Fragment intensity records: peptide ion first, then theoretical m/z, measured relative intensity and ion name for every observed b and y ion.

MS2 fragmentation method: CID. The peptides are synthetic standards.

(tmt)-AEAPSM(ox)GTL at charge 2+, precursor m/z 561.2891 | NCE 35
290.171 <0.125> <y3>; 430.250 <0.250> <b2>; 437.206 <0.125> <y4>; 501.287 <1.000> <b3>; 524.238 <0.125> <y5>; 621.291 <0.875> <y6>
685.372 <0.250> <b5>; 692.328 <0.125> <y7>; 832.407 <0.375> <b6>; 889.429 <0.125> <b7>

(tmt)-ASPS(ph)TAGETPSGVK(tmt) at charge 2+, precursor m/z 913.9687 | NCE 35
301.207 <0.020> <b1>; 376.276 <0.090> <y1>; 388.239 <0.080> <b2>; 473.774 <0.040> <y7^2>; 475.344 <0.010> <y2>; 485.292 <0.010> <b3>
532.366 <0.020> <y3>; 619.398 <0.020> <y4>; 671.826 <0.010> <y11^2>; 716.450 <0.140> <y5>; 720.353 <0.010> <y12^2>; 753.338 <0.030> <b5>
763.869 <0.010> <y13^2>; 817.498 <0.100> <y6>; 824.375 <0.030> <b6>; 881.397 <1.000> <b7>; 946.541 <0.020> <y7>; 1003.562 <0.060> <y8>
1010.439 <0.040> <b8>; 1074.599 <0.050> <y9>; 1111.487 <0.020> <b9>; 1175.647 <0.060> <y10>; 1342.645 <0.050> <y11>; 1439.698 <0.030> <y12>
1451.662 <0.030> <b13>

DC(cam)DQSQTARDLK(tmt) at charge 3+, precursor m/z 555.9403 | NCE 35
276.065 <0.100> <b2>; 376.276 <0.190> <y1>; 380.748 <0.100> <y4^2>; 391.092 <0.050> <b3>; 416.266 <0.090> <y5^2>; 466.790 <0.150> <y6^2>
489.360 <0.040> <y2>; 519.150 <0.080> <b4>; 530.819 <0.160> <y7^2>; 531.717 <0.070> <b9^2>; 574.335 <0.400> <y8^2>; 589.231 <0.090> <b10^2>
604.387 <0.050> <y3>; 606.182 <0.030> <b5>; 638.365 <0.250> <y9^2>; 645.773 <0.070> <b11^2>; 695.878 <1.000> <y10^2>; 734.241 <0.020> <b6>
835.289 <0.020> <b7>

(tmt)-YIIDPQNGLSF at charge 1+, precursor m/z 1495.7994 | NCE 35
506.318 <0.060> <b2>; 619.402 <0.080> <b3>; 734.429 <1.000> <b4>; 762.378 <0.100> <y7>; 877.405 <0.010> <y8>; 959.540 <0.040> <b6>
1073.583 <0.060> <b7>; 1103.573 <0.010> <y10>; 1130.604 <0.070> <b8>; 1243.688 <0.210> <b9>; 1330.720 <0.150> <b10>

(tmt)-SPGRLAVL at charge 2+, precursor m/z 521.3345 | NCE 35
231.170 <0.112> <y2>; 314.192 <0.428> <b4^2>; 317.202 <0.469> <b1>; 363.237 <0.153> <y7^2>; 370.734 <0.102> <b5^2>; 406.253 <0.561> <b6^2>
414.255 <0.020> <b2>; 415.292 <0.265> <y4>; 455.787 <0.735> <b7^2>; 471.276 <0.102> <b3>; 571.393 <0.020> <y5>; 627.378 <0.031> <b4>
628.414 <0.041> <y6>; 725.467 <1.000> <y7>; 811.499 <0.071> <b6>; 910.567 <0.031> <b7>

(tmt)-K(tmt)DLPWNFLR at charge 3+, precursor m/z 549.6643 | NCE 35
175.119 <0.030> <y1>; 294.218 <0.040> <b1^2>; 351.731 <1.000> <b2^2>; 408.273 <0.230> <b3^2>; 416.727 <0.030> <y6^2>; 435.271 <0.020> <y3>
456.800 <0.030> <b4^2>; 473.269 <0.020> <y7^2>; 530.782 <0.010> <y8^2>; 606.861 <0.310> <b6^2>; 680.395 <0.290> <b7^2>; 702.455 <0.040> <b2>
735.394 <0.030> <y5>; 736.937 <0.100> <b8^2>; 815.539 <0.040> <b3>; 832.446 <0.200> <y6>; 945.531 <0.220> <y7>; 1060.557 <0.010> <y8>

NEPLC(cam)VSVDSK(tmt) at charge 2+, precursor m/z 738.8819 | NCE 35
376.276 <0.030> <y1>; 463.308 <0.070> <y2>; 512.271 <0.020> <y7^2>; 578.335 <0.120> <y3>; 614.260 <0.030> <b5>; 617.339 <1.000> <y9^2>
677.403 <0.050> <y4>; 681.860 <0.010> <y10^2>; 713.329 <0.090> <b6>; 764.435 <0.250> <y5>; 800.361 <0.020> <b7>; 863.504 <0.080> <y6>
899.429 <0.030> <b8>; 1014.456 <0.020> <b9>; 1023.534 <0.060> <y7>; 1101.488 <0.010> <b10>; 1233.671 <0.040> <y9>

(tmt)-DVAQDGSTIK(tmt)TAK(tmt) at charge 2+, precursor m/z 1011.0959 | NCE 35
345.197 <0.080> <b1>; 376.276 <0.070> <y1>; 444.266 <0.100> <b2>; 447.313 <0.030> <y2>; 515.303 <0.100> <b3>; 548.361 <0.120> <y3>
560.379 <0.030> <y6^2>; 603.895 <0.010> <y7^2>; 632.405 <0.660> <y8^2>; 643.361 <0.220> <b4>; 689.919 <0.030> <y9^2>; 737.419 <0.060> <b10^2>
753.948 <0.040> <y10^2>; 758.388 <1.000> <b5>; 787.943 <0.030> <b11^2>; 789.467 <0.040> <y11^2>; 815.410 <0.040> <b6>; 823.462 <0.070> <b12^2>
839.001 <0.660> <y12^2>; 902.442 <0.060> <b7>; 905.618 <0.160> <y4>; 1003.489 <0.050> <b8>; 1018.703 <0.020> <y5>; 1116.573 <0.040> <b9>
1119.750 <0.050> <y6>; 1206.782 <0.030> <y7>; 1263.804 <0.850> <y8>; 1378.831 <0.090> <y9>; 1473.831 <0.080> <b10>; 1506.889 <0.040> <y10>
1577.926 <0.070> <y11>; 1645.916 <0.030> <b12>; 1676.995 <0.040> <y12>

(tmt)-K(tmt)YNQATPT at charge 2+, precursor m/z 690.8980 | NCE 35
217.118 <0.070> <y2>; 318.166 <0.020> <y3>; 496.800 <0.070> <b4^2>; 532.319 <0.330> <b5^2>; 582.843 <1.000> <b6^2>; 587.428 <0.040> <b1>
631.305 <0.060> <y6>; 864.534 <0.010> <b3>; 992.593 <0.010> <b4>; 1063.630 <0.070> <b5>; 1164.678 <0.180> <b6>